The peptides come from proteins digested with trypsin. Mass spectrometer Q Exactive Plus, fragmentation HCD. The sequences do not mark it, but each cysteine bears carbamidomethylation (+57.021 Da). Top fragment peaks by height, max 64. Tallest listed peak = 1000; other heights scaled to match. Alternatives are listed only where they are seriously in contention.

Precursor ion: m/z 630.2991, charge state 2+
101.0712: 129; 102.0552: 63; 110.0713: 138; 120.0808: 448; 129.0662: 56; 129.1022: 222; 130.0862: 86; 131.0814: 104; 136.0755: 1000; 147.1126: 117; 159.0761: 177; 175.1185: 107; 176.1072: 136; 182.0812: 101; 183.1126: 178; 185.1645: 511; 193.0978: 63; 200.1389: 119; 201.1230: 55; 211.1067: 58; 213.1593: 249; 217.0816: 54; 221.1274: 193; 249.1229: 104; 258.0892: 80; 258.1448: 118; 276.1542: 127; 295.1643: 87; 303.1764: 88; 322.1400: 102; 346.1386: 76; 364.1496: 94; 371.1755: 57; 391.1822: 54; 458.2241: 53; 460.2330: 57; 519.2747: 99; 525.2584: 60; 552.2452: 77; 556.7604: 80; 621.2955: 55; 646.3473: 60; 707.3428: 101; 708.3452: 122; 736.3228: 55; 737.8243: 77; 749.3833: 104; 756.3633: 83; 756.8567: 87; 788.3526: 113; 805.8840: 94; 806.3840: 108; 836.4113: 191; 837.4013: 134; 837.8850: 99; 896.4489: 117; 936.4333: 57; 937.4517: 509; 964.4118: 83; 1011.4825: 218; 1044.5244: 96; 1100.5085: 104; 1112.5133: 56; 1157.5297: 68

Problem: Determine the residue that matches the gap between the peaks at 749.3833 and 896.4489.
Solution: The spacing comes out at 147.0656. That corresponds to phenylalanine (F), residue mass 147.0684.

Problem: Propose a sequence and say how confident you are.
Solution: FTDFMVKDEK - good, 90%

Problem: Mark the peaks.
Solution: 102.0552 -> imm E, 120.0808 -> imm F, 129.1022 -> y1-H2O, 130.0862 -> y1-NH3, 147.1126 -> y1, 221.1274 -> a2, 249.1229 -> b2, 258.1448 -> y2-H2O, 276.1542 -> y2, 346.1386 -> b3-H2O, 364.1496 -> b3, 391.1822 -> y3, 519.2747 -> y4, 556.7604 -> y9^2+, 621.2955 -> precursor-H2O^2+, 749.3833 -> y6, 896.4489 -> y7, 1011.4825 -> y8, 1112.5133 -> y9

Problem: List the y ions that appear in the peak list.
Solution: y1, y2, y3, y4, y6, y7, y8 and y9.

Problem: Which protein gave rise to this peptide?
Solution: glycine--tRNA ligase (AXG93_2852s1130, A0A176WKK4), residues 158 to 167.

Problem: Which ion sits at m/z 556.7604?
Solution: Identity of m/z 556.7604: y9^2+ - the last 9 residues (TDFMVKDEK), charge 2+.

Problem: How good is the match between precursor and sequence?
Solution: The computed m/z is 630.3025; the error is therefore -5.3 ppm.